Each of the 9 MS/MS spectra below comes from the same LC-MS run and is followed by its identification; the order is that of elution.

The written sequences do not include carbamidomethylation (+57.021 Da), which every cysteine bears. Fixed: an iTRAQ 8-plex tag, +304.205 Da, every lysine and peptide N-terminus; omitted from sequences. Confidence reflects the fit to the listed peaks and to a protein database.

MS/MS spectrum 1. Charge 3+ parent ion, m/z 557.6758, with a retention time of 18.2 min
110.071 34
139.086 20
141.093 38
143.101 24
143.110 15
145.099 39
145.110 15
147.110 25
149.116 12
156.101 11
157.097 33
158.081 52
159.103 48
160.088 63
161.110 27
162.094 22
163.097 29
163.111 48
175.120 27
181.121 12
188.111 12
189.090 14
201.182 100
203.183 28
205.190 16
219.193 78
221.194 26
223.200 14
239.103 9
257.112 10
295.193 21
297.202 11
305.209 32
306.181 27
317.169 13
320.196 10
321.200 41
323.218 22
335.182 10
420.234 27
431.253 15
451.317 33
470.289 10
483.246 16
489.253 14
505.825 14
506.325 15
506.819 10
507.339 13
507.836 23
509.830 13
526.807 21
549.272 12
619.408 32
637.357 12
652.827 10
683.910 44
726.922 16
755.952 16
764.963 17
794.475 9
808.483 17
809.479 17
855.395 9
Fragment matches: 451.32 = y1; 305.21 = cleaved tag; 619.41 = y3; 420.23 = b1; 526.81 = b4++; 549.27 = b2
Peptide: DEAKPAK, 0.85
Precursor error: -4.5 ppm | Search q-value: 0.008 | Observed mass: 1670.006 Da | Stretches of unproven order: A3-K4, P5-A6

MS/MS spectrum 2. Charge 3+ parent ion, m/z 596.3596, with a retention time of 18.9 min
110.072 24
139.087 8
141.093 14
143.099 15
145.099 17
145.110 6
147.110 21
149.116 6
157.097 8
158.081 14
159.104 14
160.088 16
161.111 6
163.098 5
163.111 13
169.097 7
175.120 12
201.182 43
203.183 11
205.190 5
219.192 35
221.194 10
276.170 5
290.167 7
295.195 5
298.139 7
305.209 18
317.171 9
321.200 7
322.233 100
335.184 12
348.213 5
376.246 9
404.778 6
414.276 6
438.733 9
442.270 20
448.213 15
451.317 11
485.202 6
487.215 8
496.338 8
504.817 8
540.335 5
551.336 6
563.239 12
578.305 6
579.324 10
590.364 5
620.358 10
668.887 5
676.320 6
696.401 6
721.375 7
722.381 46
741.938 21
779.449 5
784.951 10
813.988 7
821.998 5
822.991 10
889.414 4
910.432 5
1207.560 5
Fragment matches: 305.21 = cleaved tag; 451.32 = y1; 376.25 = b1; 504.82 = b4++; 404.78 = b2++; 540.34 = b5++; 779.45 = y4; 668.89 = b7++; 590.36 = prec-H2O+++
Peptide: AKAEAEQK, 0.90
Precursor error: -8.2 ppm | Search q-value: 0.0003 | Observed mass: 1786.057 Da | Stretches of unproven order: A3-E4, E6-Q7

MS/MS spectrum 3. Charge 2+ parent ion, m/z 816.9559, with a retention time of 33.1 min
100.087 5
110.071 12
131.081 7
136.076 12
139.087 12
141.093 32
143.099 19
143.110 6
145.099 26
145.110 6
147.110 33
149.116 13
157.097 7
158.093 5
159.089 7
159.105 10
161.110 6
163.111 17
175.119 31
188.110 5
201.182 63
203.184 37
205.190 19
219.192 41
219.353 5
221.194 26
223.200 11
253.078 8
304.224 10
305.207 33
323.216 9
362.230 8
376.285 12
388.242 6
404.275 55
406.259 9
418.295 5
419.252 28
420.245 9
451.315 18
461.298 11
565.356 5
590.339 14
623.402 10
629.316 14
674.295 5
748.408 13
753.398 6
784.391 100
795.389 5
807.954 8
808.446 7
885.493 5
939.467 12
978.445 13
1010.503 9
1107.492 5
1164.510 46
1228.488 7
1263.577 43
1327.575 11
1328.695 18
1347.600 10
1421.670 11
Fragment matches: 451.32 = y1; 748.41 = b4; 623.40 = y3; 406.26 = b1; 1010.50 = b6; 807.95 = prec-H2O++; 808.45 = prec-NH3++; 885.49 = y5
Peptide: TLNDFDATK, 0.90
Precursor error: -0.5 ppm | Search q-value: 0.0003 | Observed mass: 1631.897 Da | Stretches of unproven order: L2-D4, F5-D6, A7-T8

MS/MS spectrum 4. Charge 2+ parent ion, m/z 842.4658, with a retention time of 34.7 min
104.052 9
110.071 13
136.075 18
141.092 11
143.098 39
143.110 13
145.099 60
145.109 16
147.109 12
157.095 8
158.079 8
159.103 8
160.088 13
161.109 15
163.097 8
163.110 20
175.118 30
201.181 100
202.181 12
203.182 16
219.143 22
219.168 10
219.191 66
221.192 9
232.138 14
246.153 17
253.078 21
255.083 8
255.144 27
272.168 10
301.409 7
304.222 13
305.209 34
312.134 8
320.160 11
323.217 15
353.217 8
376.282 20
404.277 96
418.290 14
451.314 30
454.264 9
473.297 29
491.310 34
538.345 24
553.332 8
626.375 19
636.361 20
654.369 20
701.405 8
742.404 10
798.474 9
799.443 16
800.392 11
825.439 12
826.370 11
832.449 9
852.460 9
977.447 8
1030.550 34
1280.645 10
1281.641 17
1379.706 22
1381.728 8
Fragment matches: 404.28 = b1; 491.31 = b2; 305.21 = cleaved tag; 1030.55 = y6; 451.31 = y1; 473.30 = b2-H2O; 538.35 = y2; 376.28 = a1; 636.36 = b3-H2O; 654.37 = b3; 626.38 = a3; 136.08 = imm. Y; 1280.65 = y8; 852.46 = b5; 104.05 = imm. M; 832.45 = y4; 701.41 = y3
Peptide: VSYPTMYSK, 0.99
Precursor error: +0.4 ppm | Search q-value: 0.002 | Observed mass: 1682.917 Da | Stretches of unproven order: P4-T5

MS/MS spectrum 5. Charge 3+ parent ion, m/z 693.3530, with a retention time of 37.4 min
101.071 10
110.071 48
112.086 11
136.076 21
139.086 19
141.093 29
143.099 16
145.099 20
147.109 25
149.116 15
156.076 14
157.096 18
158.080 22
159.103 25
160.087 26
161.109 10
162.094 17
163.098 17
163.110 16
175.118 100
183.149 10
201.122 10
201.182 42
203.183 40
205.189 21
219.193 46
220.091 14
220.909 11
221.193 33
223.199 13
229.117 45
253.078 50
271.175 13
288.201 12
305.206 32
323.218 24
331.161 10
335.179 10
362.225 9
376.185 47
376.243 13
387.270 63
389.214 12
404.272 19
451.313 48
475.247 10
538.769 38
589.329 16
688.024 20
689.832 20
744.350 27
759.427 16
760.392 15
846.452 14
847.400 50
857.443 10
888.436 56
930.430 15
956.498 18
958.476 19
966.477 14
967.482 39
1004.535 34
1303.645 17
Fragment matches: 175.12 = y1; 744.35 = y6; 956.50 = y8; 376.24 = b1; 112.09 = imm. R-NH3; 857.44 = y7; 101.07 = imm. Q
Peptide: AGSCSQQVVIPDDLER, 0.90
Precursor error: -2.2 ppm | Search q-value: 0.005 | Observed mass: 2077.037 Da | Stretches of unproven order: G2-V8, P11-E15

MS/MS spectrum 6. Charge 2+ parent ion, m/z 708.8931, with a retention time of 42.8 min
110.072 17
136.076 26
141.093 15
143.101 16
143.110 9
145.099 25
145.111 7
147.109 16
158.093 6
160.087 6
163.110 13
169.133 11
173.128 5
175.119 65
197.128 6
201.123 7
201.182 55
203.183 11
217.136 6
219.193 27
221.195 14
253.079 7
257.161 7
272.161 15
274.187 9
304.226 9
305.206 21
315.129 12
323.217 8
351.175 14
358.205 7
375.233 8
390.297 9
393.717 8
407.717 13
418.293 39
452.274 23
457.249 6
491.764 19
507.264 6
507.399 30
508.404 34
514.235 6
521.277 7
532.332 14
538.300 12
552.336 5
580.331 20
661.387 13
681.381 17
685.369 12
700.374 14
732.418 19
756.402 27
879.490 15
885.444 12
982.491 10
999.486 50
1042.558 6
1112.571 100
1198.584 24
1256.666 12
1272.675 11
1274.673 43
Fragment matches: 175.12 = y1; 999.49 = y8; 418.29 = b1; 756.40 = y6; 136.08 = imm. Y; 732.42 = b4; 879.49 = b5; 700.37 = prec-NH3++; 532.33 = b2; 661.39 = b3; 685.37 = y5; 885.44 = y7; 538.30 = y4; 315.13 = internal-NEA; 274.19 = y2; 390.30 = a1; 375.23 = y3; 358.21 = y3-NH3; 521.28 = y4-NH3; 257.16 = y2-NH3; 158.09 = y1-NH3; 1042.56 = b6
Peptide: LNEAFYTVR, 0.99
Precursor error: +0.1 ppm | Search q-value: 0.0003 | Observed mass: 1415.772 Da | Stretches of unproven order: none

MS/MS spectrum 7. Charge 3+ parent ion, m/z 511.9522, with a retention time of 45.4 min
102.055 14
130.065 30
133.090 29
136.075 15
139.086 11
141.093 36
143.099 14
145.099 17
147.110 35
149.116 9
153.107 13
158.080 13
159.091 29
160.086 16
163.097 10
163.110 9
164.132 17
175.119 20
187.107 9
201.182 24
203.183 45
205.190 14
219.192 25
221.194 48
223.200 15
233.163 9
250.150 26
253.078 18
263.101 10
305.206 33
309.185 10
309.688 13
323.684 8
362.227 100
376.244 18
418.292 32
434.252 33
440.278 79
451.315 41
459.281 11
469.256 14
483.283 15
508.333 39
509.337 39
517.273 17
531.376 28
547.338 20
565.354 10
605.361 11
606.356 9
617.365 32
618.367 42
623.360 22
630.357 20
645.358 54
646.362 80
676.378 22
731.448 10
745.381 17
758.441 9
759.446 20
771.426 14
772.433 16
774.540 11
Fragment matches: 434.25 = b1; 676.38 = b3; 547.34 = b2; 175.12 = y1; 630.36 = y5; 745.38 = y6; 517.27 = y4; 102.06 = imm. E
Peptide: ELELDLENVR, 0.90
Precursor error: -0.3 ppm | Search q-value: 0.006 | Observed mass: 1532.835 Da | Stretches of unproven order: E7-V9

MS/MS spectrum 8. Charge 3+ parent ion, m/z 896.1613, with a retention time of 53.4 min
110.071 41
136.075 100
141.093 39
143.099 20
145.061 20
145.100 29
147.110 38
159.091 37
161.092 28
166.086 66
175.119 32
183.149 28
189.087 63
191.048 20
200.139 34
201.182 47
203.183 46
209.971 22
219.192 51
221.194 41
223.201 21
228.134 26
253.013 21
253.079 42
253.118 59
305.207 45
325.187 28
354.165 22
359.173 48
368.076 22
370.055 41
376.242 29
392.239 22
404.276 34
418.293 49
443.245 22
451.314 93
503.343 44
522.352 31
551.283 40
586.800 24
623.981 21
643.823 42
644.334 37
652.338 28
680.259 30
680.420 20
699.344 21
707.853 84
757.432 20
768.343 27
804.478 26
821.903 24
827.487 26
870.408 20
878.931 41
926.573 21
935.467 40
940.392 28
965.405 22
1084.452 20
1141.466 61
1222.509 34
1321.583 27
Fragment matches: 451.31 = y1; 418.29 = b1; 827.49 = y4; 804.48 = b5; 680.42 = y3
Peptide: LGETVEDSQLVDGIVFTQK, 0.90
Precursor error: -2.4 ppm | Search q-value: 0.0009 | Observed mass: 2685.462 Da | Stretches of unproven order: G2-V5, E6-V15, T17-Q18

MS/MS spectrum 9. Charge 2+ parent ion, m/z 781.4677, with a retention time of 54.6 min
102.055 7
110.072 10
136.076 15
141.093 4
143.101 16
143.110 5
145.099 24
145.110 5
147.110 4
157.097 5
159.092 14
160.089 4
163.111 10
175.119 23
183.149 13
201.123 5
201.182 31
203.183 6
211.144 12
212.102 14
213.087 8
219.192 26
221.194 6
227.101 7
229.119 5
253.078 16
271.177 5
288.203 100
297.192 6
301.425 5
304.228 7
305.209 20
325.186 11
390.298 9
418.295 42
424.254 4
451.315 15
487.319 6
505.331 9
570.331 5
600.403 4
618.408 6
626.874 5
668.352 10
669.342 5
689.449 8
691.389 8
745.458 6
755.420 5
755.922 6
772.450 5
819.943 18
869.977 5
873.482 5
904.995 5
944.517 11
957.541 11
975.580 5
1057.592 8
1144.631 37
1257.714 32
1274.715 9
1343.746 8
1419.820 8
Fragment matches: 288.20 = y2; 418.30 = b1; 1144.63 = y11; 1257.71 = b10-NH3; 175.12 = y1; 944.52 = y9; 1274.72 = b10; 390.30 = a1; 505.33 = b2; 1057.59 = y10; 689.45 = b4; 618.41 = b3; 487.32 = b2-H2O; 570.33 = y5-NH3; 755.42 = y7-NH3; 772.45 = prec-H2O++; 975.58 = b7; 873.48 = y8; 229.12 = internal-DL; 271.18 = y2-NH3; 201.12 = internal-SL; 600.40 = b3-H2O
Peptide: ISLATNALADLR, 0.99
Precursor error: +4.2 ppm | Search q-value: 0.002 | Observed mass: 1560.921 Da | Stretches of unproven order: T5-A7, L8-D10

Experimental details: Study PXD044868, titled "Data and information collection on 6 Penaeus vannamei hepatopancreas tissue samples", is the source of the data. Species of origin: Penaeus vannamei. Recorded for this sample: material: hepatopancreas; treatment: white spot syndrome virus infection; time: 12 h post infection. For digestion, trypsin was used. The instrument in this experiment was Q Exactive HF.